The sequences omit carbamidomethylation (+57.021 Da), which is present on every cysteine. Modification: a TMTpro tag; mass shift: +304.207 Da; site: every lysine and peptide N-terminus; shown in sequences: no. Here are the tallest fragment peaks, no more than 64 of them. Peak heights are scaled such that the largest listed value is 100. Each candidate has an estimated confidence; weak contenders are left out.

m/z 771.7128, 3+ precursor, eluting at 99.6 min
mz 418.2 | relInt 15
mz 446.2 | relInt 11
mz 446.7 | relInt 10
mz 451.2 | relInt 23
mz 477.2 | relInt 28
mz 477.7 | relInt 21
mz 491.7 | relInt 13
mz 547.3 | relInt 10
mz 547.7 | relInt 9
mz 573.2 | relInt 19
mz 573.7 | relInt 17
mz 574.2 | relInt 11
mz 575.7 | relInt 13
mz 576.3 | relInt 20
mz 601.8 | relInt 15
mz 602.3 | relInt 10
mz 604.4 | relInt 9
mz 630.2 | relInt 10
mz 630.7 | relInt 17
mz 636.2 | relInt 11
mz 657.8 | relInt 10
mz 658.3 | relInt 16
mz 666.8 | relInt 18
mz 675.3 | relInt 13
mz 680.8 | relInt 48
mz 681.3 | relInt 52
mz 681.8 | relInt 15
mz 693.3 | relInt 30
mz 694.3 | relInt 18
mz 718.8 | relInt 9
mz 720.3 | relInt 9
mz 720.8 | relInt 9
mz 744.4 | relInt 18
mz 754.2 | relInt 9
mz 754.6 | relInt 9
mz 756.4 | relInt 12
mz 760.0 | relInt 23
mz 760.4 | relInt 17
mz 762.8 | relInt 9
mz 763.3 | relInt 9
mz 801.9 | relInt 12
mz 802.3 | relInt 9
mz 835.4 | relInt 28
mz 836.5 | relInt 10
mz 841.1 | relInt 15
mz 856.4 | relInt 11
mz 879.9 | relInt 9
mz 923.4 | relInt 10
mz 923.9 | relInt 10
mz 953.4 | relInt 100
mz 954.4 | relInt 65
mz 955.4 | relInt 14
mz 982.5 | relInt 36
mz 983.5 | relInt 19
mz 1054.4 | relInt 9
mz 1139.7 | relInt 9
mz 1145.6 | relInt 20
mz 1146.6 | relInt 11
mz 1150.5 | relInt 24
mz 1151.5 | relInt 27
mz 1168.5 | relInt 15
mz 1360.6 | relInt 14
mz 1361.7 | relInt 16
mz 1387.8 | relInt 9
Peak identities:
b1 418.2
y3 451.2
y8++ or a2 477.2
b3 604.4
y5 636.2
y12++ 666.8
b4 or y6-H2O 675.3
b10++ 681.3
y6 693.3
y6 isotope 694.3
b11-H2O++ 720.3
b12-H2O++ 801.9
b5 835.4
b5 isotope 836.5
y7 856.4
y8 953.4
y8 isotope 954.4
b6 982.5
b6 isotope 983.5
y9 1054.4
b7 1145.6
b7 isotope 1146.6
y11-NH3 1151.5
y11 1168.5
b10 1360.6
Peptide matches:
- LSVACFYGGTPYGGQFER	99%
Error: -2.4 ppm; Matched intensity: 53%; Bond coverage: 11 of 17; Protein: Nucleolar RNA helicase 2 (DDX21, Q9NR30); Organism: Homo sapiens; Order not fixed by the main ion series: S2-V3, A4-C5, G14-Q15, F16-R18

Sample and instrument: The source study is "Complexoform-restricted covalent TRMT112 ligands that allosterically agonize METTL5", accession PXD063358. Sample organism: Homo sapiens. Recorded for this sample: strain: Ramos; material: cells; extract: streptavidin enrichment of probe-labelled proteins (protein-directed ABPP); method: TMT multiplex, MS3, Orbitrap; multiplexed conditions: DMSO or competitors FWG-1A, FWG-1B, FWG-2A, FWG-2B (50 µM, 3 h) followed by alkyne probes FWG-3A, FWG-3B, FWG-4A, FWG-4B (10 µM, 1 h); fraction: 10. Peptides were produced with trypsin as the protease. Precursor fragmentation: CID. Fragment masses are of low resolution, good to about 0.5 m/z.